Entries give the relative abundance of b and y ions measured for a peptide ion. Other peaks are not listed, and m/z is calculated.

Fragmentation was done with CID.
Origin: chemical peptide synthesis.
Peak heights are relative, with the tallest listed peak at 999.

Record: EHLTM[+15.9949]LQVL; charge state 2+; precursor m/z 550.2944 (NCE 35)
231.170 (100) = y2
359.229 (20) = y3
380.193 (10) = b3
435.213 (150) = b7 2+
472.313 (30) = y4
484.747 (999) = b8 2+
628.276 (30) = b5
741.360 (40) = b6
869.419 (220) = b7
968.487 (60) = b8

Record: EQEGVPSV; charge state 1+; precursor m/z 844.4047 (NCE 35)
258.108 (30) = b2
302.171 (170) = y3
387.151 (10) = b3
401.239 (10) = y4
543.241 (999) = b5
587.304 (40) = y6
640.294 (20) = b6
727.326 (50) = b7

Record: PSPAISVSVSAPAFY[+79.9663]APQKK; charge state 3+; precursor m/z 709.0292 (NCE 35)
275.208 (14) = y2
282.145 (28) = b3
353.182 (28) = b4
403.266 (14) = y3
407.697 (14) = y6 2+
466.266 (153) = b5
481.231 (55) = y7 2+
500.319 (42) = y4
553.298 (69) = b6
565.276 (458) = y9 2+
571.356 (55) = y5
600.794 (69) = y10 2+
644.310 (153) = y11 2+
652.366 (111) = b7
693.844 (291) = y12 2+
737.361 (194) = y13 2+
739.398 (28) = b8
786.895 (139) = y14 2+
814.386 (111) = y6
830.411 (333) = y15 2+
838.467 (28) = b9
886.953 (180) = y16 2+
922.471 (42) = y17 2+
925.499 (42) = b10
961.454 (97) = y7
970.998 (999) = y18 2+
989.987 (28) = b19 2+
996.536 (42) = b11
1014.514 (83) = y19 2+
1032.491 (42) = y8
1093.589 (28) = b12
1129.544 (250) = y9
1164.626 (28) = b13
1200.581 (14) = y10

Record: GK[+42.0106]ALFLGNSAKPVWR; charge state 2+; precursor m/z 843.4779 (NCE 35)
299.171 (110) = b3
361.198 (50) = y2
412.255 (40) = b4
460.267 (20) = y3
507.778 (20) = y9 2+
557.319 (999) = y4
559.324 (120) = b5
564.320 (50) = y10 2+
565.322 (10) = b11 2+
613.848 (20) = b12 2+
637.854 (100) = y11 2+
672.408 (140) = b6
685.414 (220) = y5
694.396 (160) = y12 2+
729.429 (230) = b7
756.452 (120) = y6
814.967 (60) = y14 2+
930.504 (40) = b9
957.526 (150) = y8
1001.541 (80) = b10
1014.548 (729) = y9
1127.632 (400) = y10
1129.636 (150) = b11
1226.689 (20) = b12
1274.700 (290) = y11
1325.758 (50) = b13
1387.784 (60) = y12
1458.822 (60) = y13
1511.837 (70) = b14

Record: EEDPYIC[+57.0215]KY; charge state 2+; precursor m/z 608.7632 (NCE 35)
182.081 (20) = y1
259.092 (20) = b2
310.176 (140) = y2
374.119 (30) = b3
422.207 (240) = y6 2+
470.207 (999) = y3
471.172 (180) = b4
479.721 (100) = y7 2+
583.291 (260) = y4
634.235 (20) = b5
746.354 (60) = y5
747.320 (130) = b6
843.407 (220) = y6
907.350 (60) = b7
958.434 (110) = y7
1035.445 (20) = b8

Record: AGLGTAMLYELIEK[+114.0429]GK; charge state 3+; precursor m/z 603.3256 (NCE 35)
204.134 (40) = y2
223.640 (10) = y3 2+
242.150 (90) = b3
288.161 (10) = y4 2+
299.171 (40) = b4
344.703 (40) = y5 2+
400.219 (40) = b5
401.245 (70) = y6 2+
446.272 (160) = y3
465.766 (30) = y7 2+
471.256 (30) = b6
547.298 (100) = y8 2+
575.315 (410) = y4
669.360 (90) = y10 2+
688.399 (200) = y5
704.879 (260) = y11 2+
715.381 (40) = b8
755.403 (509) = y12 2+
783.913 (999) = y13 2+
801.483 (70) = y6
802.921 (60) = b14 2+
831.432 (170) = b15 2+
840.455 (300) = y14 2+
868.966 (180) = y15 2+
878.444 (20) = b9
930.525 (50) = y7
1007.487 (60) = b10
1093.589 (20) = y8
1120.571 (50) = b11

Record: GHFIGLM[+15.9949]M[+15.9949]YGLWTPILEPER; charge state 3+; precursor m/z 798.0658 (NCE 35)
342.156 (20) = b3
401.214 (160) = y3
427.243 (210) = y7 2+
455.240 (20) = b4
477.766 (80) = y8 2+
512.262 (20) = b5
530.257 (140) = y4
541.744 (20) = b9 2+
570.254 (60) = b10 2+
625.346 (20) = b6
626.796 (160) = b11 2+
643.341 (130) = y5
719.836 (340) = b12 2+
756.425 (220) = y6
770.360 (999) = b13 2+
772.381 (30) = b7
818.886 (10) = b14 2+
853.478 (829) = y7
875.428 (90) = b15 2+
884.426 (20) = y14 2+
919.416 (10) = b8
931.970 (170) = b16 2+
954.525 (260) = y8
969.479 (30) = y16 2+
996.492 (220) = b17 2+
1026.021 (10) = y17 2+
1082.480 (20) = b9
1139.501 (30) = b10
1140.605 (120) = y9
1252.585 (80) = b11
1253.689 (70) = y10
1438.665 (30) = b12
1539.712 (60) = b13

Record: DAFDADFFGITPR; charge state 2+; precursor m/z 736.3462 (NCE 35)
272.172 (170) = y2
334.140 (30) = b3
373.219 (889) = y3
449.167 (50) = b4
486.303 (60) = y4
520.204 (80) = b5
543.325 (360) = y5
569.780 (20) = y10 2+
635.231 (100) = b6
643.314 (200) = y11 2+
678.833 (40) = y12 2+
690.393 (290) = y6
782.299 (160) = b7
837.462 (150) = y7
929.368 (250) = b8
952.489 (210) = y8
986.389 (100) = b9
1023.526 (100) = y9
1099.473 (999) = b10
1138.553 (110) = y10
1200.521 (310) = b11
1297.573 (20) = b12

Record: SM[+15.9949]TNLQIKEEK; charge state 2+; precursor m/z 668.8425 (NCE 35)
235.075 (200) = b2
276.155 (500) = y2
336.122 (67) = b3
387.721 (83) = y6 2+
405.198 (383) = y3
450.165 (100) = b4
501.285 (67) = y8 2+
531.268 (50) = b9 2+
533.293 (866) = y4
551.809 (716) = y9 2+
563.249 (316) = b5
595.790 (50) = b10 2+
625.326 (183) = y10 2+
646.377 (799) = y5
691.308 (133) = b6
774.436 (633) = y6
804.392 (333) = b7
887.520 (516) = y7
932.487 (100) = b8
1001.563 (516) = y8
1061.530 (949) = b9
1102.610 (999) = y9
1190.572 (516) = b10

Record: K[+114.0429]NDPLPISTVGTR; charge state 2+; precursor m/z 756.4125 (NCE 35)
276.167 (10) = y2
333.188 (110) = y3
357.188 (80) = b2
415.740 (40) = y8 2+
432.257 (60) = y4
472.215 (300) = b3
520.809 (10) = y10 2+
533.304 (80) = y5
540.788 (20) = b9 2+
569.268 (10) = b4
578.322 (20) = y11 2+
620.336 (350) = y6
635.344 (10) = y12 2+
682.352 (460) = b5
733.420 (40) = y7
779.405 (10) = b6
830.473 (999) = y8
892.489 (190) = b7
943.557 (40) = y9
979.521 (40) = b8
1040.610 (959) = y10
1080.568 (30) = b9
1155.637 (280) = y11
1179.637 (100) = b10
1236.658 (20) = b11
1269.680 (40) = y12
1337.706 (20) = b12